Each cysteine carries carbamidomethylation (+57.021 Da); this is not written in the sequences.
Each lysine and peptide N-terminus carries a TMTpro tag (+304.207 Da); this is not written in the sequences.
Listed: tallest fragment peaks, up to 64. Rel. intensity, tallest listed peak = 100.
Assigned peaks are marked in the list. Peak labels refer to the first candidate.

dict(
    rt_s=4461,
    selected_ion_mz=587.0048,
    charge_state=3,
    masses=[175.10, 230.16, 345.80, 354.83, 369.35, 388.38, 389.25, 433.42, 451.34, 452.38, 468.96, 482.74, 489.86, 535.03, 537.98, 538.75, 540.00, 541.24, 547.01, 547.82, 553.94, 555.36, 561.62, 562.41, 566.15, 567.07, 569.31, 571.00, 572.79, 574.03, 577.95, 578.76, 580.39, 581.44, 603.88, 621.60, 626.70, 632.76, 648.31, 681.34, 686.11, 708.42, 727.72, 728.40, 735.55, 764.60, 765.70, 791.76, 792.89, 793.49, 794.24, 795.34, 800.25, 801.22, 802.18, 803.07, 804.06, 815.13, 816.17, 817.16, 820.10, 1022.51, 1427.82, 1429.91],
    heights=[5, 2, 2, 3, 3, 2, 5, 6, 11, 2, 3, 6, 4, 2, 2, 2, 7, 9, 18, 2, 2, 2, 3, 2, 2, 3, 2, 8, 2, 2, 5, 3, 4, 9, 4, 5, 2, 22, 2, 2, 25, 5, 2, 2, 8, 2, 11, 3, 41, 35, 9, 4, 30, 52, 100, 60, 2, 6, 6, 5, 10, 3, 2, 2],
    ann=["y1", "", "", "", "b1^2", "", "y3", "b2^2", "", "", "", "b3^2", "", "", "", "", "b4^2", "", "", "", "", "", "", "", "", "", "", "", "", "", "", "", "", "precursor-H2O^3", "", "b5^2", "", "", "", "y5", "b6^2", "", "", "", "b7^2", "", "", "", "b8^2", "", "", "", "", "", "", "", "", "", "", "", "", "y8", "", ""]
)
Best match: KQVNYEVDR
Confidence in the match: 99%
Mods: only the fixed ones; Calculated mass: 1757.9921 Da; Precursor error: +0.3 ppm; Backbone bonds with an ion: 8 of 8; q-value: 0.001; Protein match: Acetyl-CoA carboxylase 1 (ACACA, Q13085); Protein's organism: Homo sapiens; Neutral mass: 1757.993 Da; Stretches of unproven order: none

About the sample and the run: Source organism: Homo sapiens. Experimental condition: strain: HEK293A; material: cells; extract: streptavidin pulldown of biotinylated proteins; multiplexed conditions: Galphaq(Q209L)-TurboID, Galphaq(wild type)-TurboID, TurboID-CaaX control. The peptides come from proteins digested with trypsin. Fragmentation was carried out by CID, with Orbitrap Fusion as the instrument. The fragment scans are low resolution (about ±0.5 m/z).